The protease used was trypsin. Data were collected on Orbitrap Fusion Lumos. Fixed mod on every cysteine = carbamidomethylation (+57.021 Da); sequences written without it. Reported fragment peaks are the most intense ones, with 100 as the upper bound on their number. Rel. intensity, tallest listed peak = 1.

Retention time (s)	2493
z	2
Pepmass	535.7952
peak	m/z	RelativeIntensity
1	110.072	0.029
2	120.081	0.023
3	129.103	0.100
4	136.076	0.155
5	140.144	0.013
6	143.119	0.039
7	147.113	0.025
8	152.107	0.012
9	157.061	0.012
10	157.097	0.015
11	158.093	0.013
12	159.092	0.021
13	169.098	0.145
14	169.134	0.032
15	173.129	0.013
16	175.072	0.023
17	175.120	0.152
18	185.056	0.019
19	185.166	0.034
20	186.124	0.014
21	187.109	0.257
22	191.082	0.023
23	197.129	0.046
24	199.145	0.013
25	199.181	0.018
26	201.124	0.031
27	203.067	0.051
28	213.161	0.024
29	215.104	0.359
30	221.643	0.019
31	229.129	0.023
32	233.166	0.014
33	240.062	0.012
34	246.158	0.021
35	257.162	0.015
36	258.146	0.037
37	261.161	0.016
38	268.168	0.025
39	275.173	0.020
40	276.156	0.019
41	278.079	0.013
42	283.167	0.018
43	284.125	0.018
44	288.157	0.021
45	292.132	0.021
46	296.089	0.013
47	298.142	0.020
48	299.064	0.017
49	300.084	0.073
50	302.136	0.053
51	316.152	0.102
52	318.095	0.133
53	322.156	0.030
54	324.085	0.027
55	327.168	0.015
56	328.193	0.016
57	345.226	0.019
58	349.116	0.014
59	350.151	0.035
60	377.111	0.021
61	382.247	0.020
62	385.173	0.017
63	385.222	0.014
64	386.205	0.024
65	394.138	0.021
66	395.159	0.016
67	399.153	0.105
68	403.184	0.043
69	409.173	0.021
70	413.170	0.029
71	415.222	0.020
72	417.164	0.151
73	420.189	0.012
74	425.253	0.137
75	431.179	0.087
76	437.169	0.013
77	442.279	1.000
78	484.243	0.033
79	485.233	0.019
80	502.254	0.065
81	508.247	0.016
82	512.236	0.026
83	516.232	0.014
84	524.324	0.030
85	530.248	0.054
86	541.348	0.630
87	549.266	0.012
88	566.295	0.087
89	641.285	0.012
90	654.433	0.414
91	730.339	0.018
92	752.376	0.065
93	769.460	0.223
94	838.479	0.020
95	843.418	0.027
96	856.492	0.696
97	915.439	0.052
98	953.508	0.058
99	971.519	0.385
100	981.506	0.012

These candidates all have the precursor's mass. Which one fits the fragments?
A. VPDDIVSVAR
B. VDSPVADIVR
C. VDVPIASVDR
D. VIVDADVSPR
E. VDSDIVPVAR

E, peptide VDSDIVPVAR. Matched fragment ions of the b and y series: 5 for A, 6 for B, 4 for C, 3 for D and 13 for E.

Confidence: high, 99%
Explained peaks:
  158.093 y1-NH3
  169.134 internal VP-CO
  175.072 internal DS-CO
  175.120 y1
  185.056 internal DS-H2O
  185.166 internal IV-CO
  187.109 a2
  197.129 internal VP
  203.067 internal DS
  213.161 internal IV
  215.104 b2
  229.129 y2-NH3
  246.158 y2
  268.168 internal PVA
  284.125 b3-H2O
  298.142 internal SDI-H2O
  300.084 internal DSD-H2O
  302.136 b3
  316.152 internal SDI
  318.095 internal DSD
  345.226 y3
  399.153 b4-H2O
  415.222 internal SDIV
  417.164 b4
  425.253 y4-NH3
  431.179 internal DSDI
  442.279 y4
  502.254 a5
  512.236 b5-H2O
  524.324 y5-NH3
  530.248 b5
  541.348 y5
  654.433 y6
  769.460 y7
  838.479 y8-H2O
  856.492 y8
  953.508 y9-H2O
  971.519 y9